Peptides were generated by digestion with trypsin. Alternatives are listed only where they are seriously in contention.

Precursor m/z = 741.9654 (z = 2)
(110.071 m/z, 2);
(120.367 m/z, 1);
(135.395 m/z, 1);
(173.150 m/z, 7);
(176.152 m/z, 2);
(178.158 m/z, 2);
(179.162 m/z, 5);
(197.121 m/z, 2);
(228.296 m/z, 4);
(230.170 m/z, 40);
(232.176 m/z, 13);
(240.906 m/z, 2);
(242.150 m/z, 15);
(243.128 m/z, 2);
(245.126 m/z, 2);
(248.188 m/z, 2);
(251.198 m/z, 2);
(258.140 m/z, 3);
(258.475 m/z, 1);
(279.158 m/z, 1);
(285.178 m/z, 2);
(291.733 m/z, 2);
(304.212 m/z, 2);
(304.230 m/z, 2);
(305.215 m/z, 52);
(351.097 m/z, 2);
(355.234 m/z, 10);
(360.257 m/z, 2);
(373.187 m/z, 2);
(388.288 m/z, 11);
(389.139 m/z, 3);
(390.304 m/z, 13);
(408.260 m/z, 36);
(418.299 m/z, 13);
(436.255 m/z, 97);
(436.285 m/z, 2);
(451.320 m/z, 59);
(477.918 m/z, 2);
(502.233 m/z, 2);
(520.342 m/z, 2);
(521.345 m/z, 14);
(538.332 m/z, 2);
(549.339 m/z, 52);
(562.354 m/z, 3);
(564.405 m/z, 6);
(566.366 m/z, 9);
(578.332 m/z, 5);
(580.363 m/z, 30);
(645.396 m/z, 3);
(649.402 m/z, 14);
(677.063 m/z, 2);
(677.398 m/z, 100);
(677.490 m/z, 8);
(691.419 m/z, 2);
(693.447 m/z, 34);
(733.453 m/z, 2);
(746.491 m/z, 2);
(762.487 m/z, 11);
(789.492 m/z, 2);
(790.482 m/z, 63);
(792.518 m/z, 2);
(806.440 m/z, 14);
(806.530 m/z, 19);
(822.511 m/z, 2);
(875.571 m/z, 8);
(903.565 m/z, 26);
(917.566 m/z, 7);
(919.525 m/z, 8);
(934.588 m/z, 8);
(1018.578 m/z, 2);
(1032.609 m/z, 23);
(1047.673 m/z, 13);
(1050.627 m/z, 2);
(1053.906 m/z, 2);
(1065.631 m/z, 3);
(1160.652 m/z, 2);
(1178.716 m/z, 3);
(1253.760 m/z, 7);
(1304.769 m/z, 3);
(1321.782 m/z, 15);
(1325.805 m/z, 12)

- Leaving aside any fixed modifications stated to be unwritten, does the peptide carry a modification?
  Yes, this peptide carries a TMTpro tag on the N-terminus and a TMTpro tag on K7.

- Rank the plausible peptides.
  (tmtpro)-MLQLLEK(tmtpro)
Confidence in the match: 0.99
Could also be: none

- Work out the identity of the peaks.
  y1: 451.32
y2: 580.36
y3: 693.45
y4: 806.53
y5: 934.59
y6: 1047.67
b1: 436.26
b2: 549.34
b3: 677.40
b4: 790.48
b5: 903.57
b6: 1032.61
y2-H2O: 562.35
y5-NH3: 917.57
a1: 408.26
a2: 521.35
a3: 649.40
a4: 762.49
a5: 875.57
precursor-NH3^2: 733.45
int. LQ: 242.15
int. LQL: 355.23
whole tag: 305.22

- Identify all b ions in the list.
  b1, b2, b3, b4, b5 and b6.

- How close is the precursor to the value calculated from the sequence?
  Since the calculated m/z is 741.9641, the error works out to +1.7 ppm.

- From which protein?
  Ethylmalonyl-CoA decarboxylase (ECHDC1, Q9NTX5), residues 83 to 89.

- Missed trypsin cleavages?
  Missed sites: 0.